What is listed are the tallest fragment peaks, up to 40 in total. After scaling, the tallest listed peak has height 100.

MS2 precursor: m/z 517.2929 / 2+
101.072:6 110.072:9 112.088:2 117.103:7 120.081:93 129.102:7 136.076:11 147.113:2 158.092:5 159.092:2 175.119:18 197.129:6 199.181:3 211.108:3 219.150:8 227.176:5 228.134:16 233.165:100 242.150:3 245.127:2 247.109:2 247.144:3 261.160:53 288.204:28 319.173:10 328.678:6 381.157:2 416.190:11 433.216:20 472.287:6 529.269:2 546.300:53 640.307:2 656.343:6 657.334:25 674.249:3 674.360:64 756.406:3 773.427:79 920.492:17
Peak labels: 175.119 is y1 +R | 319.173 is y3 +GS | 433.216 is y4 +N | 546.300 is y5 +L | 674.360 is y6 +Q | 773.427 is y7 +V | 920.492 is y8 +F | 261.160 is b2 +LF | 158.092 is y1-NH3 | 245.127 is y2-NH3 | 416.190 is y4-NH3 | 529.269 is y5-NH3 | 656.343 is y6-H2O | 657.334 is y6-NH3 | 328.678 is y6-H2O²⁺ | 756.406 is y7-NH3 | 233.165 is a2 | 219.150 is internal-FV-CO | 228.134 is internal-VQ | 242.150 is internal-QL | 247.144 is internal-FV | 101.072 is imm Q | 112.088 is imm R-NH3 | 120.081 is imm F
Putative peptide: LFVQLNGSR
How sure: near certain
Monoisotopic mass: 1032.5716 Da; Precursor mass error: -0.4 ppm; Matched intensity: 86%; Organism: Neurospora crassa; Residues whose order the peaks leave open: G7-S8

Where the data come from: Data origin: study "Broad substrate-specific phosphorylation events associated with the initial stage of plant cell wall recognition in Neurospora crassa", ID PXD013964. Organism of origin: Neurospora crassa. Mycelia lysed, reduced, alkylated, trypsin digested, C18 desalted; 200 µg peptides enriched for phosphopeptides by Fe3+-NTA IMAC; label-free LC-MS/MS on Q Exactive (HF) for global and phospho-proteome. Protein digestion was performed with trypsin.